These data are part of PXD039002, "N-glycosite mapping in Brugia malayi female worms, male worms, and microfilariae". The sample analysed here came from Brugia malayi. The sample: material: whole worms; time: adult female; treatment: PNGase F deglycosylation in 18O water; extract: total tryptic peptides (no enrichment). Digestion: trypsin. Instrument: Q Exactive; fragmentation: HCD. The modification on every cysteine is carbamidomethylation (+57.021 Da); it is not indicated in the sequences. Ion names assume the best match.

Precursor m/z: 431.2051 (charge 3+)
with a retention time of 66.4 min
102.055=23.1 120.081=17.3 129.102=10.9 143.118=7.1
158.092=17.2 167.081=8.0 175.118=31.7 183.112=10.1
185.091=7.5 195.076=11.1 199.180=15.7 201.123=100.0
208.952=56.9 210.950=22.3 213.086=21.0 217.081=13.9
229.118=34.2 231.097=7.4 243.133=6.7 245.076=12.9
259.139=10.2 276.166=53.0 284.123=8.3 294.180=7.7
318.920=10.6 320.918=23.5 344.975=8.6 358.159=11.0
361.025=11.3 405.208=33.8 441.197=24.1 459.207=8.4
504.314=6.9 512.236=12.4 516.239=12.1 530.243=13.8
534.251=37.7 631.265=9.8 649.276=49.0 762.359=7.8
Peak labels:
175.118,y1 +R
276.166,y2 +T
405.208,y3 +E
534.251,y4 +E
649.276,y5 +D
762.359,y6 +L
229.118,b2 +DL
358.159,b3 +E
459.207,b4 +T
530.243,b5 +A
158.092,y1-NH3
259.139,y2-NH3
516.239,y4-H2O
631.265,y5-H2O
441.197,b4-H2O
512.236,b5-H2O
201.123,a2
213.086,internal ET-H2O
217.081,internal DE-CO
231.097,internal ET
243.133,internal LE
245.076,internal DE
102.055,E immonium
Likeliest peptide: DLETALDEETR
Confidence: 99%
Molecular formula: C52H86N14O24
Calculated mass: 1290.5939 Da
Mass error: -0.4 ppm
Bonds covered: 9 of 10
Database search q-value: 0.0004